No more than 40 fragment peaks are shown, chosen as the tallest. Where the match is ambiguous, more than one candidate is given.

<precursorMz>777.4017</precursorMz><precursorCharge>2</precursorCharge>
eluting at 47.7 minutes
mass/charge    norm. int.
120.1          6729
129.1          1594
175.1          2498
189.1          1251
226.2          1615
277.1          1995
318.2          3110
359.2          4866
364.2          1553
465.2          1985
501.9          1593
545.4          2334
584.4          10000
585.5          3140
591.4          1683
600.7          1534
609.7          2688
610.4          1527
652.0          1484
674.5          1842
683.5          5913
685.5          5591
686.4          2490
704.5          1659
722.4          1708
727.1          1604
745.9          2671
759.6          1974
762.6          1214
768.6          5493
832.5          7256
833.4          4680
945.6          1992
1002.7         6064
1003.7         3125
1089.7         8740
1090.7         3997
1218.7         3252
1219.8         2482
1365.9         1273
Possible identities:
1) TSFESGLFTPKPSR (confidence 99%)
PTMs: none
Calculated mass: 1552.7886 Da
Mass error: +0.2 ppm
Explained intensity: 85%
Cleavages seen: 11 of 13
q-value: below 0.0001
Protein: Uncharacterized protein (TGME49_229640, S8F075)
Location: 815-828
Organism: Toxoplasma gondii
Neutral mass: 1552.789 Da
Assigned peaks: 120.1 -> immonium F | 175.1 -> y1 | 189.1 -> b2 | 318.2 -> b3-H2O | 359.2 -> y3 | 465.2 -> b4 | 501.9 -> y9++ | 545.4 -> y10++ | 584.4 -> y5 | 585.5 -> y5 isotope | 591.4 -> b6-H2O | 674.5 -> y12-H2O++ | 683.5 -> y12++ | 685.5 -> y6 | 686.4 -> y6 isotope | 704.5 -> b7-H2O | 722.4 -> b7 | 727.1 -> y13++ | 768.6 -> precursor-H2O++ | 832.5 -> y7 | 833.4 -> y7 isotope | 945.6 -> y8 | 1002.7 -> y9 | 1003.7 -> y9 isotope | 1089.7 -> y10 | 1090.7 -> y10 isotope | 1218.7 -> y11 | 1219.8 -> y11 isotope | 1365.9 -> y12

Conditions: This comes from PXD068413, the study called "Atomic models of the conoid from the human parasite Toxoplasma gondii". Sample origin: Toxoplasma gondii. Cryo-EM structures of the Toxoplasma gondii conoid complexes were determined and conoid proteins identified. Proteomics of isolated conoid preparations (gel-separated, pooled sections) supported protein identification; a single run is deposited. The proteins underwent trypsin digestion. These spectra were measured on Orbitrap Eclipse. Fragment m/z values are accurate only to about 0.5.